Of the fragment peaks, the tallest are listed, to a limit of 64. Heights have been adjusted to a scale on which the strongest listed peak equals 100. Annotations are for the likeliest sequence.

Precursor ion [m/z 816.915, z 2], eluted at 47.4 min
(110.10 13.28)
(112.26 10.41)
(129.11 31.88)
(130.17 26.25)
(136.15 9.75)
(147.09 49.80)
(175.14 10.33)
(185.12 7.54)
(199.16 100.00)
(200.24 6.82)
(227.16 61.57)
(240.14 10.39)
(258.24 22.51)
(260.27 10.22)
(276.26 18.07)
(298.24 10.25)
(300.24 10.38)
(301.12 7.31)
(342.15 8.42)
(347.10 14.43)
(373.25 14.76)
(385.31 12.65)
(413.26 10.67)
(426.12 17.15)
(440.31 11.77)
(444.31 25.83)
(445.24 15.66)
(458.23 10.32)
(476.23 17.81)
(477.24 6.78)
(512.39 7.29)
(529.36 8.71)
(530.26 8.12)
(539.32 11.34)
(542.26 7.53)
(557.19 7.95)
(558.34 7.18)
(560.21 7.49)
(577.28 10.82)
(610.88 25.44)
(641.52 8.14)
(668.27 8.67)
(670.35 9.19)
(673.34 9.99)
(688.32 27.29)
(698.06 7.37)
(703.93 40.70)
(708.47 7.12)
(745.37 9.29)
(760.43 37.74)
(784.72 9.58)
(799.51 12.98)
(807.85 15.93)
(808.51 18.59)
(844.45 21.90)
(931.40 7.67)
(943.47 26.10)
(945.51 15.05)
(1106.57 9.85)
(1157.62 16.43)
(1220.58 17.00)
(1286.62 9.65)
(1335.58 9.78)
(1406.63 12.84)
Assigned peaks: 129.11: y1-H2O; 136.15: immonium Y; 147.09: y1; 199.16: a2; 227.16: b2; 258.24: y2-H2O; 276.26: y2; 298.24: b3; 347.10: y3; 385.31: a4; 413.26: b4; 458.23: y4-H2O; 476.23: y4; 477.24: y4 isotope; 610.88: y10++; 668.27: y11++; 670.35: y6-H2O; 673.34: b6-NH3; 688.32: y6; 703.93: y12++; 760.43: y13++; 807.85: p-H2O++; 844.45: y7; 943.47: y8; 945.51: b8; 1106.57: y9; 1157.62: b10; 1220.58: y10; 1286.62: b11; 1335.58: y11; 1406.63: y12
Best match: ILADNYVRPDEAEK
Confidence: confident, 99%
Runners-up: none in contention
PTMs: none; Chemical formula: C71H113N19O25; Calculated mass: 1631.8155 Da; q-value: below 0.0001; Neutral mass: 1631.815 Da; Stretches of unproven order: P9-D10

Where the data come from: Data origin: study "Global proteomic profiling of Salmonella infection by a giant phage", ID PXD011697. The specimen is from Salmonella phage SPN3US. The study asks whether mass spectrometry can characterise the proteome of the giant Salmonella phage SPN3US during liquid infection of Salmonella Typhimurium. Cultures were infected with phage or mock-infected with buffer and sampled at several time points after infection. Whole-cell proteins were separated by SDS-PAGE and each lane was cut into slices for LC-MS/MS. Conditions of this sample: material: cells; medium: M9CA medium with glucose. The protease here was trypsin. Data acquired on Orbitrap Fusion Lumos. Low-resolution MS/MS; allow 0.5 m/z on fragment masses.